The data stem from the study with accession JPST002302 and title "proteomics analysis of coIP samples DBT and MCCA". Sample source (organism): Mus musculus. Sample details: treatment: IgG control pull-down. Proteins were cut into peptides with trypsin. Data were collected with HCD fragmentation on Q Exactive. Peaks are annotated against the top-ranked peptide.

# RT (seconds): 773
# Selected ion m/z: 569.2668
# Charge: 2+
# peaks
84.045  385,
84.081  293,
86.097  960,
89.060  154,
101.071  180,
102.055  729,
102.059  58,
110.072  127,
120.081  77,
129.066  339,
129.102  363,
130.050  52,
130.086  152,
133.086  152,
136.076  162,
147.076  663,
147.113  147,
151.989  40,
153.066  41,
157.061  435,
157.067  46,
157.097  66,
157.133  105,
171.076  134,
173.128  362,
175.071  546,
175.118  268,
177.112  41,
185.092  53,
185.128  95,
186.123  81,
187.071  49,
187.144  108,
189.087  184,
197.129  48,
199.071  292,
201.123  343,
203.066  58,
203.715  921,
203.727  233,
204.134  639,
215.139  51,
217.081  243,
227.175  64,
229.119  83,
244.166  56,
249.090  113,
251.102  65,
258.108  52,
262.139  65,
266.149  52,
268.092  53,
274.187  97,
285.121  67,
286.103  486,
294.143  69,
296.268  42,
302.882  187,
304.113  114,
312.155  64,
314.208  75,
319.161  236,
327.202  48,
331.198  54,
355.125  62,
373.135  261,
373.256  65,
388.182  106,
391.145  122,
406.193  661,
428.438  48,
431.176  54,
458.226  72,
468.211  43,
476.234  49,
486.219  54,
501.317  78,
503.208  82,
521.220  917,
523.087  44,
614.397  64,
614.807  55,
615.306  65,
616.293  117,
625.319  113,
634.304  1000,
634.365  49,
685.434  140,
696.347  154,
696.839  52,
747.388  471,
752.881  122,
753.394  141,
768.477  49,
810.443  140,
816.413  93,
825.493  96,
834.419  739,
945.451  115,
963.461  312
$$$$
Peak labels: {"y1": 147.11, "y2": 204.13, "y3": 319.16, "y4": 406.19, "y5": 521.22, "y6": 634.30, "y7": 747.39, "y8": 834.42, "y9": 963.46, "b2": 175.07, "b3": 304.11, "b4": 391.15, "y1-H2O": 129.10, "y1-NH3": 130.09, "y2-H2O": 186.12, "y4-H2O": 388.18, "y5-H2O": 503.21, "y6-H2O": 616.29, "y8-H2O": 816.41, "y9-H2O": 945.45, "b2-H2O": 157.06, "b3-H2O": 286.10, "b4-H2O": 373.14, "b5-H2O": 486.22, "a2": 147.08, "SL-CO internal": 173.13, "SQ(deam)-CO internal": 189.09, "SQ(deam)-H2O internal": 199.07, "SL internal": 201.12, "DS internal": 203.07, "SQ(deam) internal": 217.08, "LL internal": 227.18, "LD internal": 229.12, "SLL internal": 314.21, "LDSD internal": 431.18, "imm(K-NH3)": 84.08, "imm(L/I)": 86.10}
Top candidate: SSQ(deam)SLLDSDGK (prob. 0.99)
Error: -0.6 ppm
Cleavages seen: 9 of 10
Order not shown by the fragments: none